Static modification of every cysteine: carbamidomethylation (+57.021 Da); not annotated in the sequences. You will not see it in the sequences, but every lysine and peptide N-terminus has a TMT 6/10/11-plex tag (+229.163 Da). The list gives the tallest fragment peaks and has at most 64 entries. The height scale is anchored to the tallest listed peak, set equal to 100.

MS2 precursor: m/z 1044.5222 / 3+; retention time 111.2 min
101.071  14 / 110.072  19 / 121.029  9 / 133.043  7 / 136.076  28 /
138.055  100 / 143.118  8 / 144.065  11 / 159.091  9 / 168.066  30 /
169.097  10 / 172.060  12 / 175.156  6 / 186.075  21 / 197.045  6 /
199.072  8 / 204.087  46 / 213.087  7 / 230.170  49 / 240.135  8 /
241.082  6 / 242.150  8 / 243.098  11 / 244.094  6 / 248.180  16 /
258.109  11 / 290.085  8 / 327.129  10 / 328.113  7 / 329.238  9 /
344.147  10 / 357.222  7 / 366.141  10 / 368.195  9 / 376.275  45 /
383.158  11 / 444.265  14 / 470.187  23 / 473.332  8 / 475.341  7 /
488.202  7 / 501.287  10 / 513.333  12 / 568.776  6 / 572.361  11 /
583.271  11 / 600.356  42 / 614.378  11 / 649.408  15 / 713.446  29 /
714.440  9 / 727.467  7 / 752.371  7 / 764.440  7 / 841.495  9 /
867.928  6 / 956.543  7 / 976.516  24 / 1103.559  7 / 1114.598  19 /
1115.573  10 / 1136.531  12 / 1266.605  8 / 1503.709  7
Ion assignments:
101.071: immonium Q
133.043: immonium C(cam)
136.076: immonium Y
230.170: intact tag
376.275: y1
475.341: y2
568.776: y8^2
649.408: y4
752.371: y12^2
764.440: y5
976.516: y7
1136.531: y8
1503.709: y12
First choice: TGSLYTM[Oxidation]SSQLTLPAAQCPDDSSVK (0.65)

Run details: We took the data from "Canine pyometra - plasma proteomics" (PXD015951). The sample under study is from Canis lupus familiaris. Sample details: material: blood plasma. The protease here was trypsin. Spectra were acquired on Q Exactive Plus.